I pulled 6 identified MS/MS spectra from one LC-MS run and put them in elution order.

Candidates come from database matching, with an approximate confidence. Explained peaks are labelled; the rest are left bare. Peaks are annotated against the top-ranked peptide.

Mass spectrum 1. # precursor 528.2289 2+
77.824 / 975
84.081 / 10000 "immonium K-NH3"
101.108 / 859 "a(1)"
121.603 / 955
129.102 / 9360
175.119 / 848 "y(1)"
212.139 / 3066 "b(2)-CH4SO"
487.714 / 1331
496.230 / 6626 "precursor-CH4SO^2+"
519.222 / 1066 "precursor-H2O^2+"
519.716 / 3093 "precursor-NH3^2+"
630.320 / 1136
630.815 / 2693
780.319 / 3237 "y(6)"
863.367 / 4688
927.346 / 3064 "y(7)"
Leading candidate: KM(+15.99)EEEMSR
Reliability: highly likely
Competing matches: nothing close
Molecular formula: C40H70N12O17S2
Mass error: +0.9 ppm
Cleavages seen: 3 of 7
Protein's organism: Nasonia vitripennis
Stretches of unproven order: E3-S7

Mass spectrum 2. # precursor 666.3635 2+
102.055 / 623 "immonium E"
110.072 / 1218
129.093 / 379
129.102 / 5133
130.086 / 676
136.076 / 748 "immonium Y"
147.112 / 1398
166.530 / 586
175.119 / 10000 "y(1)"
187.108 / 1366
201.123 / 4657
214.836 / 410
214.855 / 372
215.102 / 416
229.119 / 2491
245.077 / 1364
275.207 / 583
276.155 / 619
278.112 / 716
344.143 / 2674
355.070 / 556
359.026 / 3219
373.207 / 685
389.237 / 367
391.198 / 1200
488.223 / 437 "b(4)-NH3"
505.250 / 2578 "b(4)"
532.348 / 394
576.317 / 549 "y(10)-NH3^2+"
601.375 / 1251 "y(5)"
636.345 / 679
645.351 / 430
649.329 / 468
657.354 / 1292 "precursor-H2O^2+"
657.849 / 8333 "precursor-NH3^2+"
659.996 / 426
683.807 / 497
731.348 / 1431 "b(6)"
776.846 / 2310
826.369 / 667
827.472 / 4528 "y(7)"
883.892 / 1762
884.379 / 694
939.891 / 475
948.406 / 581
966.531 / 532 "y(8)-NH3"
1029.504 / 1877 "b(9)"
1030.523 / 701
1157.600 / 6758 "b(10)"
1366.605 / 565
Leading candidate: YGQRPENALKR
Reliability: highly likely
Competing matches: nothing close
Molecular formula: C57H94N20O17
Mass error: +1.4 ppm
Cleavages seen: 4 of 10
Protein's organism: Nasonia vitripennis
Stretches of unproven order: Y1-R4, P5-E6, N7-L9

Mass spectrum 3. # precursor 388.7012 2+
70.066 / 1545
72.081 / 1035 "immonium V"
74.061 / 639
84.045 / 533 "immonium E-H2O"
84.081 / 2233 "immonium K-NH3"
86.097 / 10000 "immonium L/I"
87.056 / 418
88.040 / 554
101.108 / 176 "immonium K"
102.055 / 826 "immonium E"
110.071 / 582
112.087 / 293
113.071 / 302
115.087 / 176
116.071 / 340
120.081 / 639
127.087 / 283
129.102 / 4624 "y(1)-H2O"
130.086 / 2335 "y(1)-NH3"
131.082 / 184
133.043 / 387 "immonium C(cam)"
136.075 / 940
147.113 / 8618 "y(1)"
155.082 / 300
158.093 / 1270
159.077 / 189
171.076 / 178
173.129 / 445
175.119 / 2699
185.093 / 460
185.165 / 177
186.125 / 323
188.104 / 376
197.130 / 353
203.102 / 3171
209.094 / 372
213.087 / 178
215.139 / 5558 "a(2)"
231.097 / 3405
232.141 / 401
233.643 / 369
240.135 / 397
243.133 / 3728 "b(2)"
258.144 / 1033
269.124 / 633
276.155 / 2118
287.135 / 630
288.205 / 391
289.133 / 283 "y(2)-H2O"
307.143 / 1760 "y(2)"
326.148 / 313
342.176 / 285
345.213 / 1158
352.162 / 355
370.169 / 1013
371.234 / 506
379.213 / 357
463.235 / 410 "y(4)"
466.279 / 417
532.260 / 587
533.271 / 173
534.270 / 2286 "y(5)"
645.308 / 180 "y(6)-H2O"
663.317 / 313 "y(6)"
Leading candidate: LEAGVC(+57.02)K
Reliability: almost certain
Competing matches: nothing close
Molecular formula: C32H57N9O11S
Mass error: -2.5 ppm
Cleavages seen: 5 of 6
Protein's organism: Nasonia vitripennis
Stretches of unproven order: G4-V5

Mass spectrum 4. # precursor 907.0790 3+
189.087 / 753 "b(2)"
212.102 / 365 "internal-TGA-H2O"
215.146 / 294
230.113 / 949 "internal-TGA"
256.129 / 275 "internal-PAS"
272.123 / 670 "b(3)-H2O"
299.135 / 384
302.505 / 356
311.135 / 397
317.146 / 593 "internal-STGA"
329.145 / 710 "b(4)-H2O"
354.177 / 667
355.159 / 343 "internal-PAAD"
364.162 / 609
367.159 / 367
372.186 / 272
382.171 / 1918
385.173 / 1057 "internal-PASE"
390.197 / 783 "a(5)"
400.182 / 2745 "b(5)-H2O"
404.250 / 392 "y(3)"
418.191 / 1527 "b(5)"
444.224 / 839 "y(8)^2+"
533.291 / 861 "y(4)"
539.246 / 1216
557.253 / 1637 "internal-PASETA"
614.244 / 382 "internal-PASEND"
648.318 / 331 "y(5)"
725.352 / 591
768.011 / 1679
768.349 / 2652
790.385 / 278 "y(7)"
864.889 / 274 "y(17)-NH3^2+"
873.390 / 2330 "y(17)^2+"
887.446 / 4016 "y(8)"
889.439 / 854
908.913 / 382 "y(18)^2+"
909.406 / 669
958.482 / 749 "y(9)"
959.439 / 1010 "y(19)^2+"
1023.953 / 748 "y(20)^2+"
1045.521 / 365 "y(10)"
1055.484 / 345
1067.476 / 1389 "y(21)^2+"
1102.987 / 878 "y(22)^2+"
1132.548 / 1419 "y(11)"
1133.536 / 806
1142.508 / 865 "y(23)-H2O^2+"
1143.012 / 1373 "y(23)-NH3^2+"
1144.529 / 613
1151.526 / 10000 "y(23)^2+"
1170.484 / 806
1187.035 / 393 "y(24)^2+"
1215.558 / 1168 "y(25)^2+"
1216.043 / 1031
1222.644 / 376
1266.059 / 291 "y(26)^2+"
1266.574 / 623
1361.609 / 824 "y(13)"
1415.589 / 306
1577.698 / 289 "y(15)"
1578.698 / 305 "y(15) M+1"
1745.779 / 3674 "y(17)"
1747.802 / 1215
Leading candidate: TSTGAPASETAPASENDSSAPAADEKKE
Reliability: almost certain
Competing matches: nothing close
Molecular formula: C109H175N31O50
Mass error: +1.8 ppm
Cleavages seen: 20 of 27
Protein's organism: Nasonia vitripennis
Stretches of unproven order: T1-S2, P12-A13, S14-E15, N16-D17, K26-E28

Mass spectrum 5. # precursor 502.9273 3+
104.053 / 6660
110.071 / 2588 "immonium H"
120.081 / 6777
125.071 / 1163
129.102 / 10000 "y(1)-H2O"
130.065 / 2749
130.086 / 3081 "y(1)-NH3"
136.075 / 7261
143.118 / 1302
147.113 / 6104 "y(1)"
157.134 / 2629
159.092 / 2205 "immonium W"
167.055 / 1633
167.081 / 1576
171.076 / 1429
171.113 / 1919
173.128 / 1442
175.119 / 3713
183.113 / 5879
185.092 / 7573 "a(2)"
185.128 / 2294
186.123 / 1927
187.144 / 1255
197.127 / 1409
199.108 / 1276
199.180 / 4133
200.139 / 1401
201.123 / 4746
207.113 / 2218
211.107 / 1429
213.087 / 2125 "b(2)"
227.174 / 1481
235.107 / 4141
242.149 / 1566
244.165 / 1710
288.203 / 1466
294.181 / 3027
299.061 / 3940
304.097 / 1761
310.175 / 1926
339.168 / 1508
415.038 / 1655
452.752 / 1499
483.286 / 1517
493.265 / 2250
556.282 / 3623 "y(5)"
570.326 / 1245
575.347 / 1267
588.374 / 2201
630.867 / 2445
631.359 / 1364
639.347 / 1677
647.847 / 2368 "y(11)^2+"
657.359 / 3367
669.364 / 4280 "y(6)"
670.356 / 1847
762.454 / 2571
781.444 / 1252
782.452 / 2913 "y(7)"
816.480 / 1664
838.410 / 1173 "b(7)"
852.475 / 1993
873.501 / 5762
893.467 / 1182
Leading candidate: DPPTWQLLANHSK
Reliability: highly likely
Competing matches: nothing close
Molecular formula: C68H103N19O20
Mass error: -1.7 ppm
Cleavages seen: 5 of 12
Protein's organism: Nasonia vitripennis
Stretches of unproven order: D1-P2, P3-Q6, A9-S12

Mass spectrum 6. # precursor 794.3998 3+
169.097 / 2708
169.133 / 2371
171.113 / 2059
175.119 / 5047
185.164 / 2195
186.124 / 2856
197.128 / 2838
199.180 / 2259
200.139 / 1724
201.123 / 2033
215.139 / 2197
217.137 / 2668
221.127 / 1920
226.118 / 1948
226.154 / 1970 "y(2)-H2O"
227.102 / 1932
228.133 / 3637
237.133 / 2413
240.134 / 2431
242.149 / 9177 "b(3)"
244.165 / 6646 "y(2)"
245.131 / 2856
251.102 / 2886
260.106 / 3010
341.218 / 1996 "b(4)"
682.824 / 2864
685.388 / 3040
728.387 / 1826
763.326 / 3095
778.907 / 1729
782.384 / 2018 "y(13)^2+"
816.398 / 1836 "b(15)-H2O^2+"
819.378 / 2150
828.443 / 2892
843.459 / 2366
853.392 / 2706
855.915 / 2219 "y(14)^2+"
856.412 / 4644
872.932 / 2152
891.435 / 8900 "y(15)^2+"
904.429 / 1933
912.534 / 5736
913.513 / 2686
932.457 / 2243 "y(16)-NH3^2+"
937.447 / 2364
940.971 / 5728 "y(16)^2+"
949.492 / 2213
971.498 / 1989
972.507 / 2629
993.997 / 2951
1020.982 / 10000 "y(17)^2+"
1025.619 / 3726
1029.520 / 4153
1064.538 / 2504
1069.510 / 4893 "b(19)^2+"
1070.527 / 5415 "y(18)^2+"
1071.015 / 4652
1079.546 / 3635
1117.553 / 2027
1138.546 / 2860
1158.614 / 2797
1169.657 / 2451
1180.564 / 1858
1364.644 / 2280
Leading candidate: AGIVC(+57.02)VAFLNRFEGDQVC(+57.02)TPK
Reliability: highly likely
Competing matches: nothing close
Molecular formula: C104H165N29O31S2
Mass error: +4.5 ppm
Cleavages seen: 7 of 20
Protein's organism: Nasonia vitripennis
Stretches of unproven order: A1-I3, L9-T19, P20-K21

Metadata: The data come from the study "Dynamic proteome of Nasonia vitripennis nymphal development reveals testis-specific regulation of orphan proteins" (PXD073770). Sample species: Nasonia vitripennis. The protease used was trypsin. Data acquired on Q Exactive HF.